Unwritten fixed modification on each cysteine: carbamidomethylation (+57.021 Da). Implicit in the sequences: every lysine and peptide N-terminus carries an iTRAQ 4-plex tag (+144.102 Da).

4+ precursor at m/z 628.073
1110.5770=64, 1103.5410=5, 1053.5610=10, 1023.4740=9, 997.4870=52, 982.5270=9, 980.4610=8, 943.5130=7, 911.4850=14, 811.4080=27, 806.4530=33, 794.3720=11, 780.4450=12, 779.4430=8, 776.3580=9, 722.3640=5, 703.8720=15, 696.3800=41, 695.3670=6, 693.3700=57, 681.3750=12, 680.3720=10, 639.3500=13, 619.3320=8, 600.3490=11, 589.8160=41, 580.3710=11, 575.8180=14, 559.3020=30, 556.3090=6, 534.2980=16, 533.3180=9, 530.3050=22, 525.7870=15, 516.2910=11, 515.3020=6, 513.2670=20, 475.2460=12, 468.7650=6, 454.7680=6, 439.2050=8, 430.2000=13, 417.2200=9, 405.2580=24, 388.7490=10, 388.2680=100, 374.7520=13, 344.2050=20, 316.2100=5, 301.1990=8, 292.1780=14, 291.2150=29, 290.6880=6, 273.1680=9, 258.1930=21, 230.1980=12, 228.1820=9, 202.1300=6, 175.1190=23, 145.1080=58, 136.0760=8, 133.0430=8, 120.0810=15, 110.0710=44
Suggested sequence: YKPVCNQVECHLYLNQR
How sure: 99%
Modified residues: only the fixed ones | Monoisotopic mass: 2508.2610 Da | Matched intensity: 34% | Cleavages seen: 13 of 16 | Order not shown by the fragments: Y1-K2, P3-V4, N15-Q16
Ions assigned: 110.0710 -> imm(H), 133.0430 -> imm(C(cam)), 136.0760 -> imm(Y), 145.1080 -> cleaved tag, 175.1190 -> y1, 290.6880 -> b2^2+, 388.7490 -> b4^2+, 417.2200 -> y3, 468.7650 -> b5^2+, 525.7870 -> b6^2+, 530.3050 -> y4, 580.3710 -> b2, 589.8160 -> b7^2+, 639.3500 -> b8^2+, 693.3700 -> y5, 703.8720 -> b9^2+, 806.4530 -> y6, 943.5130 -> y7, 1103.5410 -> y8

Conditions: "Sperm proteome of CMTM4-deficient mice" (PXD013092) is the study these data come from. Species: Mus musculus. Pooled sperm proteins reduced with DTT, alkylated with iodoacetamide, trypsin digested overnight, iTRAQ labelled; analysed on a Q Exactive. The sample: material: sperm; itraq mix: Cmtm4 knockout and wild type. The peptides come from proteins digested with trypsin. The instrument used was Q Exactive.